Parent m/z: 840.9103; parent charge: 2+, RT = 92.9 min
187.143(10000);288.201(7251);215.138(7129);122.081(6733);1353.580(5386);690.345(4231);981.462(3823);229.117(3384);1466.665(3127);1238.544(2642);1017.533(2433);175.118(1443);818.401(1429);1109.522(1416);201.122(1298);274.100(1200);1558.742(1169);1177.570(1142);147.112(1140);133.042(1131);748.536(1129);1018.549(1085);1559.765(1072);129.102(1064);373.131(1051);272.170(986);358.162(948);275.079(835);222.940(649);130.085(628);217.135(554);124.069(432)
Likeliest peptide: TIIDEQYQTEGDLR
Probability: 99%
Next best: none in contention
Modified residues: none; Chemical formula: C71H113N19O28; Calculated monoisotopic mass: 1679.8002 Da; Precursor error: +3.5 ppm; Bonds covered: 9 of 13; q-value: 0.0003; Stretches of unproven order: T1-I2, T9-D12
Peak annotations:
- y1, 175.118
- y2, 288.201
- y6, 690.345
- y7, 818.401
- y8, 981.462
- y9, 1109.522
- y10, 1238.544
- y11, 1353.580
- y12, 1466.665
- b2, 215.138
- a2, 187.143
- int. ID-CO, 201.122
- int. ID, 229.117
- int. IDE, 358.162

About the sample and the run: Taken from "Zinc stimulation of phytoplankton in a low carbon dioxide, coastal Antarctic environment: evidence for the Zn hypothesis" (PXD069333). Shipboard incubation experiments with natural coastal Antarctic phytoplankton communities tested whether zinc, iron and vitamin B12 limit growth. Seawater was amended with iron, zinc, B12, combinations, or the iron chelator desferrioxamine B, and the biomass was analysed by metaproteomics to detect zinc and iron stress proteins. Experimental condition: organism: marine phytoplankton community (marine metagenome); material: seawater particulate biomass on GFF filter; setting: coastal Antarctic surface ocean, shipboard incubation. The enzyme used for digestion was trypsin. Spectra from Orbitrap Fusion.